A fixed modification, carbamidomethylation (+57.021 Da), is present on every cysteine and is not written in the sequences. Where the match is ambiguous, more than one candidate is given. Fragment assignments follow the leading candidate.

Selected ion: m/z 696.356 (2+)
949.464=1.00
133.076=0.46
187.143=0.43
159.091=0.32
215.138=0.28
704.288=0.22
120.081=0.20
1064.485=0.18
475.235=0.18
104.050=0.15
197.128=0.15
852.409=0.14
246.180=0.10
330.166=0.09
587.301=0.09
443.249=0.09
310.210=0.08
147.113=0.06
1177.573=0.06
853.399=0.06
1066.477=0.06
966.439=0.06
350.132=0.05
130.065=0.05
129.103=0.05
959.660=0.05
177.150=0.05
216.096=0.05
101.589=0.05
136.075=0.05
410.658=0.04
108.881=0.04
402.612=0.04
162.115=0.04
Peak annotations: y1 at 147.113, y2 at 246.180, y8 at 852.409, y9 at 949.464, y9^2+ at 475.235, y10 at 1064.485, y11 at 1177.573, b2 at 215.138, b4 at 443.249, y1-H2O at 129.103, b2-H2O at 197.128, b3-H2O at 310.210, a2 at 187.143, int(TID) at 330.166
Rank 1: ITIDPSGLM[Dioxidation]ADVK [very likely, 85%]
Molecular formula: C59H102N14O22S | Calculated monoisotopic mass: 1390.7014 Da | Bonds covered: 6 of 12 | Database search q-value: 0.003 | Precursor neutral mass: 1390.697 Da

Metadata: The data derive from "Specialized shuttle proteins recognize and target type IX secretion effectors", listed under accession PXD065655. The sample was prepared from Flavobacterium johnsoniae. Recorded for this sample: strain: CJ1827 (streptomycin-resistant derivative of ATCC 17061); material: cell lysate; medium: Casitone Yeast Extract (CYE); extract: anti-GFP co-immunoprecipitation after DSSO cross-linking. Enzyme used for proteolysis: trypsin. Instrument of acquisition: Q Exactive Plus. The software merged each recognised isotope cluster into one peak at charge 1.